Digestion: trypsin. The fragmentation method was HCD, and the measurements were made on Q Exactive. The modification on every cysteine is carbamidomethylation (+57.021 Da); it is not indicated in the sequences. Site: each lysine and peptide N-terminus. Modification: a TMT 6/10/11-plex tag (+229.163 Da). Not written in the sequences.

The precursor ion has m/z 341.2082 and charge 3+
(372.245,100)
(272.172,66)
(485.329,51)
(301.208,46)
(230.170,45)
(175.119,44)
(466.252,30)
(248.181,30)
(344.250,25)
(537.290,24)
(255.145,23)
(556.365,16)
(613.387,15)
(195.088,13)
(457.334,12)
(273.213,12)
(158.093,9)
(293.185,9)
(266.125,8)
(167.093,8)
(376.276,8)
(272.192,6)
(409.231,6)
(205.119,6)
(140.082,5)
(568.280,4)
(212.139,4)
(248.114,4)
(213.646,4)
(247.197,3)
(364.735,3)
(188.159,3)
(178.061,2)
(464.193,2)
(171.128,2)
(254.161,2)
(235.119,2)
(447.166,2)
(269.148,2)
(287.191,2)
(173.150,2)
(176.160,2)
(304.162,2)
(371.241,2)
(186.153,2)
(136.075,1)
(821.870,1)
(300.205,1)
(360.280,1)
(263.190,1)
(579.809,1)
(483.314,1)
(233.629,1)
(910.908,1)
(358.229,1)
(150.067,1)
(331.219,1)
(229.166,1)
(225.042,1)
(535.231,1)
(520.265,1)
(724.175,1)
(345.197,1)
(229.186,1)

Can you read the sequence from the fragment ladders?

Precursor (3+) at m/z 341.2082: neutral mass 1020.603 Da.

The y ions, taken from the C-terminus, build up from water plus a proton (19.018):
y1 175.119: +156.101 = R
y2 272.172: +97.053 = P
y3 409.231: +137.059 = H
y4 466.252: +57.021 = G
y5 537.290: +71.038 = A
Last y -> MH+ (whole peptide): 484.32 = a gap (could be R + V, after taking off the terminal +229.16, in either order)

b series, reading in from the N-terminus, initial value a proton (1.007):
b1 301.208: +300.201 = A with the terminal +229.16
b2 372.245: +71.037 = A
b3 485.329: +113.084 = L/I
b4 556.365: +71.036 = A
b5 613.387: +57.022 = G
From the final b ion to the full peptide (MH+, water subtracted): 390.21 = an unassigned stretch

With a calculated mass of 1020.603 Da, AALAGHPR is the matched peptide. The ladders do not distinguish L from I.

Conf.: 0.99
Peak assignments:
y1-NH3+	158.093
int(GH-CO)	167.093
y1+	175.119
int(GH)	195.088
y3++	205.119
tag ion	230.170
y4++	233.629
int(HP)	235.119
y2-H2O+	254.161
y2-NH3+	255.145
int(AGH)	266.125
y5++	269.148
y2+	272.172
a1+	273.213
b1+	301.208
a2+	344.250
b2+	372.245
y3+	409.231
a3+	457.334
y4+	466.252
b3+	485.329
y5-NH3+	520.265
y5+	537.290
b4+	556.365
b5+	613.387